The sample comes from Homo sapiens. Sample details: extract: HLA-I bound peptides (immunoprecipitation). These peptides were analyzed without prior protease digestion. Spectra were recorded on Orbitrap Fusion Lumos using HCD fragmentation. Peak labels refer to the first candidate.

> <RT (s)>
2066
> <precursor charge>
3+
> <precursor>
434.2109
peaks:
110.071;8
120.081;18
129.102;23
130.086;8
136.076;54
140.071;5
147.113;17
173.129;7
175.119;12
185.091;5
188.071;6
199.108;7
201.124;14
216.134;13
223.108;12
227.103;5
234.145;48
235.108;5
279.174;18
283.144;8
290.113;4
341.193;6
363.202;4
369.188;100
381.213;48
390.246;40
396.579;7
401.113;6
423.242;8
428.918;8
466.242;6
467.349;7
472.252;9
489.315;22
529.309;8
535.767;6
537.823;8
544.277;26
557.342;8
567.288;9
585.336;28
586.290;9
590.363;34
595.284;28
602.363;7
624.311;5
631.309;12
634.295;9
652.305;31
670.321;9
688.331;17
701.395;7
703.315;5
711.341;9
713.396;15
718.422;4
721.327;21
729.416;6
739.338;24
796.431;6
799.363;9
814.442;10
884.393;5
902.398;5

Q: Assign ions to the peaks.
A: 147.11 y1 +K; 234.15 y2 +S; 381.21 y3 +F; 544.28 y4 +Y; 631.31 y5 +S; 688.33 y6 +G; 535.77 y9^2+ +RPE; 586.29 y10^2+ +T; 670.32 b6; 129.10 y1-H2O; 130.09 y1-NH3; 216.13 y2-H2O; 363.20 y3-H2O; 799.36 y7-H2O; 369.19 b3-H2O; 466.24 b4-H2O; 595.28 b5-H2O; 652.31 b6-H2O; 739.34 b7-H2O; 902.40 b8-H2O; 199.11 int(PE-CO); 227.10 int(PE); 235.11 int(FS); 120.08 immonium F; 136.08 immonium Y

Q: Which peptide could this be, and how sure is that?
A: ETRPEGSYFSK
Assignment confidence: 99%

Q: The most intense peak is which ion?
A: The signal at m/z 369.188 is annotated b3-H2O: the first 3 residues (ETR), charge 1+ after loss of water.

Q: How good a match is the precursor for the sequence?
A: +1.0 ppm, based on a calculated m/z of 434.2105.

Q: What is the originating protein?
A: PALM2-AKAP2 fusion protein (PALM2AKAP2, Q9Y2D5), residues 904 to 914.